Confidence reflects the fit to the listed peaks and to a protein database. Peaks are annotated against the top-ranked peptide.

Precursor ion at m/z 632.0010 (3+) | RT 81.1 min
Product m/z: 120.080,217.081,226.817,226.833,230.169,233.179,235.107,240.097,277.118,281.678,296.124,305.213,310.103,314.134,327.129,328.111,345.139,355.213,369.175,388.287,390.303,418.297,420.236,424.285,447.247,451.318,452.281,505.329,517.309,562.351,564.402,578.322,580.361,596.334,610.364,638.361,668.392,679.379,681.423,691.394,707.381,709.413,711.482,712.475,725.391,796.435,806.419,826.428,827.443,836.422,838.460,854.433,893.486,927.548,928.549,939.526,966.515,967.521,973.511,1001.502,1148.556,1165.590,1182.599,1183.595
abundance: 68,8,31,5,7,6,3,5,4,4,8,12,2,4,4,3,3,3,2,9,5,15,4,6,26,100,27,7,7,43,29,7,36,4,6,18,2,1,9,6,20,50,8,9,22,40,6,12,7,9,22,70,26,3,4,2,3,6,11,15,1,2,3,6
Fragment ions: {"451.318": "y1+", "580.361": "y2+", "796.435": "y4+", "893.486": "y5+", "447.247": "y5++", "452.281": "b1+", "638.361": "b2+", "725.391": "b3+", "854.433": "b4+", "1001.502": "b5+", "562.351": "y2-H2O+", "281.678": "y2-H2O++", "691.394": "y3-H2O+", "707.381": "b3-H2O+", "836.422": "b4-H2O+", "424.285": "a1+", "610.364": "a2+", "973.511": "a5+", "217.081": "int. SE", "277.118": "int. EF", "296.124": "int. PSE-H2O", "314.134": "int. PSE", "120.080": "Imm-F", "305.213": "whole tag"}
Candidate: (tmtpro)-FWSEFPSEEK(tmtpro)
How sure: 0.99
PTMs: a TMTpro tag on the N-terminus and a TMTpro tag on K10 | Formula: C77[13C]14H130N14[15N]4O25 | Monoisotopic mass: 1892.9806 Da | Explained intensity: 65% | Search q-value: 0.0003 | Precursor neutral mass: 1892.981 Da

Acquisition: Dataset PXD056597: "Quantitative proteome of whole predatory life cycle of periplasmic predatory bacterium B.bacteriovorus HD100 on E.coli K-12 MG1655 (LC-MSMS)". The sample material stems from Bdellovibrio bacteriovorus HD100. Recorded for this sample: strain: HD100 and K-12 MG1655; material: cell pellet; genotype: wild type; medium: Ca/HEPES buffer. Proteins were proteolysed with trypsin. The spectra were recorded on Orbitrap Fusion Lumos.